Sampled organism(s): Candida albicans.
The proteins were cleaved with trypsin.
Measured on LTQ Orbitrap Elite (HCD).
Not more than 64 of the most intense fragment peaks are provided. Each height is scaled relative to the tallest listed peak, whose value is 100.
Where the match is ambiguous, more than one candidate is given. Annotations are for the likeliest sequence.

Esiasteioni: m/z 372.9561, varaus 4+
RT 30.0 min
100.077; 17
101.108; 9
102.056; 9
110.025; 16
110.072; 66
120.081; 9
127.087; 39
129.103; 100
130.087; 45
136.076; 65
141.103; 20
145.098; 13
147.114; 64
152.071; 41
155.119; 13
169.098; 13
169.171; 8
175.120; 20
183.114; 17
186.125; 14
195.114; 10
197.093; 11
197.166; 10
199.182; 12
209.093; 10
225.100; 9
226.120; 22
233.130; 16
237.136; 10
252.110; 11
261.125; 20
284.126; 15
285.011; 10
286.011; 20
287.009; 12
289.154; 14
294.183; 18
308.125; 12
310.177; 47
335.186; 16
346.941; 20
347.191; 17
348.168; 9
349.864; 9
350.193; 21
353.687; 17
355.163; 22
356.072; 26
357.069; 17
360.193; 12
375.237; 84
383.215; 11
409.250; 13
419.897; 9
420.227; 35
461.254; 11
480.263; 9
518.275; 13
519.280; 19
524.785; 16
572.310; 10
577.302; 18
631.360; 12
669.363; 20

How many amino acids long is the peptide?
Length: 12 residues.

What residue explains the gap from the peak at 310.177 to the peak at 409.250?
gap=99.073; residue=valine (V); residue mass=99.068

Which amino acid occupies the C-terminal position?
K (lysine).

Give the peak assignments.
y1-H2O 129.103; H immonium 110.072; Y immonium 136.076; y1 147.114; y2 310.177; y1-NH3 130.087; y8+++ 350.193; y5 669.363; y5++ 335.186; y8++ 524.785; a2 186.125; y3 409.250; internal PYV 360.193; y9+++ 383.215; b2-NH3 197.093; y4 572.310; K immonium 101.108

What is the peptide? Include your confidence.
NVQVHNKPYVYK - 99%

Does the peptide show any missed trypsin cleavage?
No.

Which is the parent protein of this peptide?
Small ribosomal subunit protein uS2 (RPS0, O42817), residues 28 to 39.

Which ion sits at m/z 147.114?
m/z 147.114: y1, the last residue (K), charge 1+.

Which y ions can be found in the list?
y1, y2, y3, y4, y5, y8 and y9.